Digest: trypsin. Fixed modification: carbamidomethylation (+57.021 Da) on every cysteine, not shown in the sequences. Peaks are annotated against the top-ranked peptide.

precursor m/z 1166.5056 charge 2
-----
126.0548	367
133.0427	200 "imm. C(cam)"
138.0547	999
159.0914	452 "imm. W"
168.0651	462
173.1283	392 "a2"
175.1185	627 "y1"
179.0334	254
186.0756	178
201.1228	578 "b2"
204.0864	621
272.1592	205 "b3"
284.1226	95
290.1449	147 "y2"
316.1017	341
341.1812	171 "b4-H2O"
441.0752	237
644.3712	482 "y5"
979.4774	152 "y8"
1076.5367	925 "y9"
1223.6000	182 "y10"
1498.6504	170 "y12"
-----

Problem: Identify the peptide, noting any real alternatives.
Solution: SLASWECDCFPGYDLQLDR
Confidence: 99%

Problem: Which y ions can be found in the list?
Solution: y1, y2, y5, y8, y9, y10 and y12.

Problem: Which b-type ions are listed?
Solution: b2 and b3.

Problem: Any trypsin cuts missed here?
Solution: No missed cleavages.